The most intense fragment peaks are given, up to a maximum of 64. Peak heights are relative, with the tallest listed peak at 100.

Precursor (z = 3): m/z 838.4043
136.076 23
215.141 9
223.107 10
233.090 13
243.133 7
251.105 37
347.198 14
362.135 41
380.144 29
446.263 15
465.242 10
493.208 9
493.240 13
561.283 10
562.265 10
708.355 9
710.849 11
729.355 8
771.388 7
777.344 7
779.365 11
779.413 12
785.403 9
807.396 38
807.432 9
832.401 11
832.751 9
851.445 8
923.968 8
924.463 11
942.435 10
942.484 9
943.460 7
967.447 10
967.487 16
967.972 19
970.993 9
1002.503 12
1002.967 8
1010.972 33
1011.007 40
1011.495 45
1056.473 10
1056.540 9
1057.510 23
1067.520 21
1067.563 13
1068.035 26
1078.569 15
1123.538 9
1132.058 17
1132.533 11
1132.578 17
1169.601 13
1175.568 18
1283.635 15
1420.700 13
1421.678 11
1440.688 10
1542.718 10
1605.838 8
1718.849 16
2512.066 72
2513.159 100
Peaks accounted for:
  347.198 y3
  446.263 y4
  561.283 y5
  708.355 y6
  1169.601 y10
  1283.635 y11
  1420.700 y12
  710.849 y12++
  1718.849 y15
  923.968 y16++
  967.487 y17++
  1011.007 y18++
  1067.520 y19++
  1132.058 y20++
  1175.568 y21++
  251.105 b2
  380.144 b3
  729.355 b13++
  924.463 y8-H2O
  1123.538 y20-NH3++
  233.090 b2-H2O
  362.135 b3-H2O
  777.344 b7-H2O
  1440.688 b13-NH3
  967.972 b17-H2O++
  223.107 a2
  832.401 parent-H2O+++
  136.076 imm(Y)
Suggested sequence: YSELSSQNALHNLNYAFDVAEK
Match probability: 0.99
Elemental formula: C111H165N29O38; Matched intensity: 43%; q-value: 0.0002

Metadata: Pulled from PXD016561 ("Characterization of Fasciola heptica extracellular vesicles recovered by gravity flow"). Species of origin: Fasciola hepatica. The study characterises the protein cargo of extracellular vesicles released in vitro by adult Fasciola hepatica and isolated by a gravity flow dialysis method, comparing it with vesicles from differential centrifugation, and tests their immunomodulatory effects on murine dendritic cells. The deposited data are a shotgun proteomics identification of the gravity-flow vesicles. Experimental condition: material: extracellular vesicles from excretory-secretory products; time: adult stage, 5 h culture; extract: gravity flow dialysis isolation. For digestion, trypsin was used.